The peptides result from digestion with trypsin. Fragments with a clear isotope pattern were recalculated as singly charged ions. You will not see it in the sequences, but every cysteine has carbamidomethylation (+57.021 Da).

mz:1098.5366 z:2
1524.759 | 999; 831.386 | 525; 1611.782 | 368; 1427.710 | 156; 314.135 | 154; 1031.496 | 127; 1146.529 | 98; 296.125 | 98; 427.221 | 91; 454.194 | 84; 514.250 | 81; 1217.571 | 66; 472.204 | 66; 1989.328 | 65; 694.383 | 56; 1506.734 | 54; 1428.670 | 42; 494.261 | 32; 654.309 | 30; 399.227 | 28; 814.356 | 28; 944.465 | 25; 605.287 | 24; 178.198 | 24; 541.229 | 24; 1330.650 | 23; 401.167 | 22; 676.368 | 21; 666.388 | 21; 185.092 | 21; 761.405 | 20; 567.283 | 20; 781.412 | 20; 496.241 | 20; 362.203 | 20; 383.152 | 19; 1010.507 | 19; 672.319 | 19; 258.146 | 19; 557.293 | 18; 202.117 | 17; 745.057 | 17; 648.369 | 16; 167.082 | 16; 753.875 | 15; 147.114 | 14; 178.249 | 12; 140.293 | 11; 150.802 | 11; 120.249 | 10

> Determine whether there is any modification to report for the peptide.
No modification to report.

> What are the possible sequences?
1. ASPSEISPPLADSLPENESQK, probability 99%

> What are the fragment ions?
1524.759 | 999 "y(14)"; 831.386 | 525 "y(7)"; 1611.782 | 368 "y(15)"; 1427.710 | 156 "y(13)"; 314.135 | 154 "PSE internal"; 1031.496 | 127 "y(9)"; 1146.529 | 98 "y(10)"; 296.125 | 98 "PSE-H2O internal"; 427.221 | 91 "PSEI internal"; 454.194 | 84 "b(5)-H2O"; 514.250 | 81 "PSEIS internal"; 1217.571 | 66 "y(11)"; 472.204 | 66 "b(5)"; 1989.328 | 65 "unknown"; 694.383 | 56 "unknown"; 1506.734 | 54 "y(14)-H2O"; 1428.670 | 42 "unknown"; 494.261 | 32 "PPLAD internal"; 654.309 | 30 "b(7)-H2O"; 399.227 | 28 "unknown"; 814.356 | 28 "y(7)-NH3"; 944.465 | 25 "y(8)"; 605.287 | 24 "y(5)"; 178.198 | 24 "unknown"; 541.229 | 24 "unknown"; 1330.650 | 23 "y(12)"; 401.167 | 22 "SPSE internal"; 676.368 | 21 "unknown"; 666.388 | 21 "unknown"; 185.092 | 21 "SP internal"; 761.405 | 20 "unknown"; 567.283 | 20 "b(6)-H2O"; 781.412 | 20 "unknown"; 496.241 | 20 "unknown"; 362.203 | 20 "y(3)"; 383.152 | 19 "unknown"; 1010.507 | 19 "y(19)-H2O^2"; 672.319 | 19 "b(7)"; 258.146 | 19 "y(2)-NH3"; 557.293 | 18 "unknown"; 202.117 | 17 "unknown"; 745.057 | 17 "unknown"; 648.369 | 16 "unknown"; 167.082 | 16 "SP-H2O internal"; 753.875 | 15 "y(14)-H2O^2"; 147.114 | 14 "y(1)"; 178.249 | 12 "unknown"; 140.293 | 11 "unknown"; 150.802 | 11 "unknown"; 120.249 | 10 "unknown"

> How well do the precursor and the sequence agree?
Calculation gives m/z 1098.5370, hence an error of -0.3 ppm.

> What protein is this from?
Ataxin-10 (LOC113491816, A0A7E5V937, Trichoplusia ni), residues 564 to 584.